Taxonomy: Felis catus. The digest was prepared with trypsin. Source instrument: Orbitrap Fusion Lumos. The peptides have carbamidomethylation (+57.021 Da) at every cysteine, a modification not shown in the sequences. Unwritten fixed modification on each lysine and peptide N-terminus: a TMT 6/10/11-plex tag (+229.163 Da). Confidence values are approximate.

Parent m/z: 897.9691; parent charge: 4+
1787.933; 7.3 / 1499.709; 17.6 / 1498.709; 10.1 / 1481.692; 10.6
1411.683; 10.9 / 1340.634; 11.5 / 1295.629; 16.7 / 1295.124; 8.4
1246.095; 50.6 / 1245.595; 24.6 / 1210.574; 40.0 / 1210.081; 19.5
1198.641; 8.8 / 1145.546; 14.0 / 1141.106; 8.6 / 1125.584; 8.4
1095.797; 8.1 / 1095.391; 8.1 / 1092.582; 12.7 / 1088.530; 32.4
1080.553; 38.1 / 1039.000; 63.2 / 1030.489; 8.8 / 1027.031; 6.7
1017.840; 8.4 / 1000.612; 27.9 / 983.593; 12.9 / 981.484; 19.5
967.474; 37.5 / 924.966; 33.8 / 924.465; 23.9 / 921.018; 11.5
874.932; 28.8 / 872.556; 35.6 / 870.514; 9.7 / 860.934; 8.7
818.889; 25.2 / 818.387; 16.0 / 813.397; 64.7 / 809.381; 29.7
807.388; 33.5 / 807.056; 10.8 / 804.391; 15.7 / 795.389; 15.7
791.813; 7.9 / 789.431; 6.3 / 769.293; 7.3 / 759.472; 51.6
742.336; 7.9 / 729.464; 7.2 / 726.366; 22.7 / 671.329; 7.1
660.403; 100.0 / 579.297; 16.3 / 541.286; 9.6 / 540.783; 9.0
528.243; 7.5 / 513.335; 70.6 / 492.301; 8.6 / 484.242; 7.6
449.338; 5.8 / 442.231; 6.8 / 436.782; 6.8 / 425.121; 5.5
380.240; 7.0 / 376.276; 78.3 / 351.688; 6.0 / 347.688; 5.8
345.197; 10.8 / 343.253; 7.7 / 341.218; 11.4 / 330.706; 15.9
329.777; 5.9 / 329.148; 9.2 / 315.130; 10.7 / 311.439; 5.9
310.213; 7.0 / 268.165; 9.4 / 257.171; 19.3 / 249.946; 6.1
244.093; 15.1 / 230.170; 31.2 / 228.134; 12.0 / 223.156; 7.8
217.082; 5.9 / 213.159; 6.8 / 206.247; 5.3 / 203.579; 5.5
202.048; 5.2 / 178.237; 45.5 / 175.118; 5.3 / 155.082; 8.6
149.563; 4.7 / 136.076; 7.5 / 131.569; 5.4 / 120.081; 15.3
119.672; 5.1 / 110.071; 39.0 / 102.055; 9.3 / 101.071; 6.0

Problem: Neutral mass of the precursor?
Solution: 3587.847 Da, found by subtracting 1.00728 from the m/z and multiplying the difference by 4.

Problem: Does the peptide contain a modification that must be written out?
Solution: No, none.

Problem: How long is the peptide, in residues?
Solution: It contains 28 residues.

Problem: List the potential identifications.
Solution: DFSFSPGLMEASHIVNDVNEAVQLVFHK
Reliability: 99%

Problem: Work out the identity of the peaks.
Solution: 101.071 -> imm. Q; 102.055 -> imm. E; 110.071 -> imm. H; 120.081 -> imm. F; 155.082 -> int PG; 213.159 -> int IV; 228.134 -> int VQ; 230.170 -> tag ion; 244.093 -> int NE; 257.171 -> y2++; 268.165 -> int PGL; 315.130 -> int NEA; 329.148 -> int VND; 330.706 -> y3++; 341.218 -> int VQL; 345.197 -> b1; 376.276 -> y1; 380.240 -> y4++; 436.782 -> y5++; 442.231 -> int IVND; 492.301 -> y6-NH3++; 513.335 -> y2; 579.297 -> b3; 660.403 -> y3; 726.366 -> b4; 759.472 -> y4; 795.389 -> b5-H2O; 809.381 -> b13-H2O++; 813.397 -> b5; 818.387 -> b13++; 818.889 -> b13++ M+1; 872.556 -> y5; 874.932 -> b14++; 921.018 -> y14++; 924.465 -> b15++; 924.966 -> b15++ M+1; 967.474 -> b7; 981.484 -> b16++; 983.593 -> y6-NH3; 1000.612 -> y6; 1030.489 -> b17-NH3++; 1039.000 -> b17++; 1080.553 -> b8; 1088.530 -> b18++; 1145.546 -> b19++; 1210.081 -> b20++; 1210.574 -> b20++ M+1; 1245.595 -> b21++; 1246.095 -> b21++ M+1; 1295.124 -> b22++; 1295.629 -> b22++ M+1; 1340.634 -> b10; 1411.683 -> b11; 1498.709 -> b12; 1499.709 -> b12 M+1

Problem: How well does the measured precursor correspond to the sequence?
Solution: Against the calculated m/z of 897.9695, the error is -0.4 ppm.